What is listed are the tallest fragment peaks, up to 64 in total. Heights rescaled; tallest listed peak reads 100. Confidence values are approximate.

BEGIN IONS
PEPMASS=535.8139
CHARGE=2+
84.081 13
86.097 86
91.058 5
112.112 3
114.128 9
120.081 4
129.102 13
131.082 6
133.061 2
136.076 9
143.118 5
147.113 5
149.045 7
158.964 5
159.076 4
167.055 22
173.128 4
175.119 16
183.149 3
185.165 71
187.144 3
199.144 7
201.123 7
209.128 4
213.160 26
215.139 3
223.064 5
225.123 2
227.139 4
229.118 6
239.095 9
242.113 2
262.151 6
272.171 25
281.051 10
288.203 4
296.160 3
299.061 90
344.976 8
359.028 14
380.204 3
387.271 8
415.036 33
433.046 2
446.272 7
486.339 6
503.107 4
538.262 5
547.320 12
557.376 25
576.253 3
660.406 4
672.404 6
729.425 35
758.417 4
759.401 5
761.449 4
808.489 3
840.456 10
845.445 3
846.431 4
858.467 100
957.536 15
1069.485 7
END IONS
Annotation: 86.10 -> imm(L/I) | 175.12 -> y1 | 185.17 -> a2 | 199.14 -> internal-VV | 201.12 -> internal-VE-28 | 213.16 -> b2 | 229.12 -> internal-VE | 288.20 -> y2 | 387.27 -> y3 | 486.34 -> y4 | 557.38 -> y5 | 672.40 -> y6 | 729.43 -> y7 | 840.46 -> y8-18 | 858.47 -> y8 | 957.54 -> y9
Interpretation: IVEGDAVVIR
ID confidence: 0.99
PTMs: none; Elemental formula: C47H83N13O15; Bonds covered: 9 of 9; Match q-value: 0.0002; From protein: Dihydroxy-acid dehydratase (ilvD, A0A2K5ARQ3); Position in protein: 434-443; Measured neutral mass: 1069.613 Da; Order not fixed by the main ion series: none

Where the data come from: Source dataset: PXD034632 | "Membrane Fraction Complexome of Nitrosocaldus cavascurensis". The sample derives from Candidatus Nitrosocaldus cavascurensis. Recorded for this sample: material: cell membrane fraction; medium: freshwater medium with 1 mM ammonium chloride and 1 mM pyruvate; setting: bioreactor batch culture at 68 °C, pH 7.0; extract: n-dodecyl-beta-D-maltoside solubilized membrane proteins, blue-native PAGE gel bands. The peptides come from proteins digested with trypsin. Acquired on Q Exactive HF. Processing: isotope clusters collapsed and converted to charge 1; other peaks left as measured.